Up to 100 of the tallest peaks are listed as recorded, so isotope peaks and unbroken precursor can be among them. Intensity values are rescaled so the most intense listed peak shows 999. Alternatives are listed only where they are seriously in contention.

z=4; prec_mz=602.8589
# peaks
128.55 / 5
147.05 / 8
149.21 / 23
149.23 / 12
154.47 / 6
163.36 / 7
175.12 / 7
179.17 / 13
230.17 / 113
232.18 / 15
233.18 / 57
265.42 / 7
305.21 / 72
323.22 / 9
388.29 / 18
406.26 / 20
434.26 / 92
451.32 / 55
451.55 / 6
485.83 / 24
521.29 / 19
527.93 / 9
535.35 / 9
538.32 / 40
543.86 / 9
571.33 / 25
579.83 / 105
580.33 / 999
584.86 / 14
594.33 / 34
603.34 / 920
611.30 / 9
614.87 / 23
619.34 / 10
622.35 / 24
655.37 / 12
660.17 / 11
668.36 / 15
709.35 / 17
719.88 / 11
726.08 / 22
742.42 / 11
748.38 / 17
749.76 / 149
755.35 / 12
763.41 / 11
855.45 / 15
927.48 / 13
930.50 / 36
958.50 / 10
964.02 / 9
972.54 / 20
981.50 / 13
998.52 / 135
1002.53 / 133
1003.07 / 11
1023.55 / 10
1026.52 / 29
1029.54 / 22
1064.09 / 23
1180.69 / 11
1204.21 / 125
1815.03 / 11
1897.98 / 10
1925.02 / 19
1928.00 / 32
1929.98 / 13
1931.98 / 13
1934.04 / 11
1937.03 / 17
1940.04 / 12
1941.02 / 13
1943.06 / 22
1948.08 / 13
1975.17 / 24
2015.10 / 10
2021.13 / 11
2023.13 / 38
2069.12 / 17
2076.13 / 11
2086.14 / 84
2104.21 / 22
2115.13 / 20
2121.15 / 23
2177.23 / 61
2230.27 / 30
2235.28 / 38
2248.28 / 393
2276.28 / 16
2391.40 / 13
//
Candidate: [TMTpro]-EGQEK[TMTpro]EESK[TMTpro]K[TMTpro], 0.90
Modified residues: a TMTpro tag on the N-terminus, a TMTpro tag on K5, a TMTpro tag on K9 and a TMTpro tag on K10
Formula: C80[13C]28H182N18[15N]8O33
Error: +0.0 ppm
Intensity explained: 8%
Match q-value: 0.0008
Taxon: Mus musculus
Order not fixed by the main ion series: G2-Q3, S8-K9
Labelled peaks: [(305.21, "cleaved tag"), (406.26, "a_1"), (434.26, "b_1"), (451.32, "y_1"), (485.83, "y_3 2+"), (614.87, "y_5 2+"), (619.34, "b_3"), (655.37, "b_6 2+"), (719.88, "b_7 2+"), (748.38, "b_4"), (1180.69, "b_5"), (1975.17, "y_9")]

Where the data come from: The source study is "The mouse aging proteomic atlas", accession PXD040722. Source species: Mus musculus. Experimental condition: strain: C57BL/6J; genotype: wild type; mixed in run: ages 6, 15, 24 and 30 months. Cleaved with trypsin. The data come from Orbitrap Fusion Lumos.